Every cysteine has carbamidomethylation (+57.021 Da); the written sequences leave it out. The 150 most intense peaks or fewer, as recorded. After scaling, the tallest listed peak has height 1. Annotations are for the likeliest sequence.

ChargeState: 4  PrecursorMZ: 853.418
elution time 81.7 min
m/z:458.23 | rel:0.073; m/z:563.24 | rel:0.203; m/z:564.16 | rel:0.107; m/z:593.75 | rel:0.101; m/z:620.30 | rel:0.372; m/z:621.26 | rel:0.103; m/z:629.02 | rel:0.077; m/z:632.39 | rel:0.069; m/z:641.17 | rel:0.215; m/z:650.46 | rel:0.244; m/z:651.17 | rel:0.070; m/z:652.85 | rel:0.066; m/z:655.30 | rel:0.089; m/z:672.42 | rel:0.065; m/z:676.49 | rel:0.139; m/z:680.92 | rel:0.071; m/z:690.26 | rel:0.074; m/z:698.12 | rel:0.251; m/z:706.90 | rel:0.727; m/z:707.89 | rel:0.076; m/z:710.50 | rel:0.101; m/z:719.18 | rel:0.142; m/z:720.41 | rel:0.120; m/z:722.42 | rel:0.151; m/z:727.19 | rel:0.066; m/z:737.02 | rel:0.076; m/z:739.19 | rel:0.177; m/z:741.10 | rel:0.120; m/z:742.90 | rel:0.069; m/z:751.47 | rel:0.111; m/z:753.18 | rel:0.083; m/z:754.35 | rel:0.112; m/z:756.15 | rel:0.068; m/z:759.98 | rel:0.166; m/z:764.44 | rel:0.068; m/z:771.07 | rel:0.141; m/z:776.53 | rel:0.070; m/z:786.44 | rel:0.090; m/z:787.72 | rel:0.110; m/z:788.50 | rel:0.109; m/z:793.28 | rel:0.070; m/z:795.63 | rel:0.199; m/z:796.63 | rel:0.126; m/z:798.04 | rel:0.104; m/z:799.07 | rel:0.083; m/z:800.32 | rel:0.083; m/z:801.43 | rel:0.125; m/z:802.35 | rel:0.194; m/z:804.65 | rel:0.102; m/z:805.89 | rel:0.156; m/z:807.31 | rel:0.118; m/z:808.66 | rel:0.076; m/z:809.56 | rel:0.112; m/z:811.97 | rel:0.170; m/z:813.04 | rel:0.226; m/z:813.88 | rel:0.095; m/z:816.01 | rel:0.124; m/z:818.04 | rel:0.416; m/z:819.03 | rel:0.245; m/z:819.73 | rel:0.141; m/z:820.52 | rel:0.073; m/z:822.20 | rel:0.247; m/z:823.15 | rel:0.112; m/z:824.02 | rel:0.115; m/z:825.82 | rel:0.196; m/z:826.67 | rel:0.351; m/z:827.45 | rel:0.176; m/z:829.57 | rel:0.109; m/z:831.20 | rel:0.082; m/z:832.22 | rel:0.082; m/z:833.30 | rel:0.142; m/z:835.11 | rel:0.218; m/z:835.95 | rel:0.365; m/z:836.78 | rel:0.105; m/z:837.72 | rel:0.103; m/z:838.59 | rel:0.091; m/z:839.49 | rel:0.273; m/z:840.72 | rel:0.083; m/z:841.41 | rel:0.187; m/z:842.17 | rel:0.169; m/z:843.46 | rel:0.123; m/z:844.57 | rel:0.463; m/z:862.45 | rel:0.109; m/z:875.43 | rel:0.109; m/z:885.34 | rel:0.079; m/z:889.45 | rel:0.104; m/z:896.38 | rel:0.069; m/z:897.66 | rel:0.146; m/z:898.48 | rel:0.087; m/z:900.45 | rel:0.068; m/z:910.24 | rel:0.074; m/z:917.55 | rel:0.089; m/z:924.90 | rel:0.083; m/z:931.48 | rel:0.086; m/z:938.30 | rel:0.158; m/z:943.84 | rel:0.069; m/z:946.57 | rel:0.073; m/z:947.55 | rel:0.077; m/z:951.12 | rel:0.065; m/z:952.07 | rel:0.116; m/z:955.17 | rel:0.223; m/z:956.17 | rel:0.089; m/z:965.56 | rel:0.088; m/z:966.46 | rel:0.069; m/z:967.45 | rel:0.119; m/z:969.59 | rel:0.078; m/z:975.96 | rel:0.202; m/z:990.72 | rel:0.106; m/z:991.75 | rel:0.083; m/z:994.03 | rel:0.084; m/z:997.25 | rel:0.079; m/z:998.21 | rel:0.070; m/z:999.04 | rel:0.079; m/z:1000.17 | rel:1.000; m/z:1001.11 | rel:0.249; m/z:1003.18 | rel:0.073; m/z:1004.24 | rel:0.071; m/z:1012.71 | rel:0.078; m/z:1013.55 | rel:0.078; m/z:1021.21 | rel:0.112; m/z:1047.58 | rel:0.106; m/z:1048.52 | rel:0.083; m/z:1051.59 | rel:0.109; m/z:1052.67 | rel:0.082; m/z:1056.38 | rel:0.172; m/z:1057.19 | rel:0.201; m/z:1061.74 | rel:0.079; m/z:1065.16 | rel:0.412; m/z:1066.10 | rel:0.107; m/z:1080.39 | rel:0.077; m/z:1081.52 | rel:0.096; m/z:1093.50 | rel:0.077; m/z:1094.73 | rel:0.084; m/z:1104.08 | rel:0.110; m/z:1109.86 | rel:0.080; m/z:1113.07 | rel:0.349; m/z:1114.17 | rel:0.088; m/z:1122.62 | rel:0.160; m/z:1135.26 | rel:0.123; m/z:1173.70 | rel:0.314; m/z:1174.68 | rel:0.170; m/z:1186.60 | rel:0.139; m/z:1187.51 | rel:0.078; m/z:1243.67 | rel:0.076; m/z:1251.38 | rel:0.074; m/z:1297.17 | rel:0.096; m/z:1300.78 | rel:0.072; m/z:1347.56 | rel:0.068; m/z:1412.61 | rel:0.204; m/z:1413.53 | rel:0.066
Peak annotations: 1000.17: y20^2; 706.90: b14^2; 844.57: y17^2; 620.30: y7; 1113.07: b21^2; 650.46: b13^2 or y14^2; 1412.61: b14; 563.24: y6; 805.89: b16^2; 1186.60: y13; 801.43: y9-NH3; 862.45: b17^2; 889.45: y10; 621.26: y7 iso1; 1297.17: b25^2; 1187.51: y13 iso1; 1413.53: b14 iso1
Ranking:
* ACTALGDHGEESALPTLWDSLPSIAVVGGQSSGK (prob. 0.90)
Explained intensity: 22%; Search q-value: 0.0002; Residues the ladder does not order: A1-L14, P15-T16, W18-L21, P22-I24, G29-K34

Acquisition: The protein sample was treated with trypsin for digestion. The method of fragmentation was CID. Fragment m/z values are accurate only to about 0.5.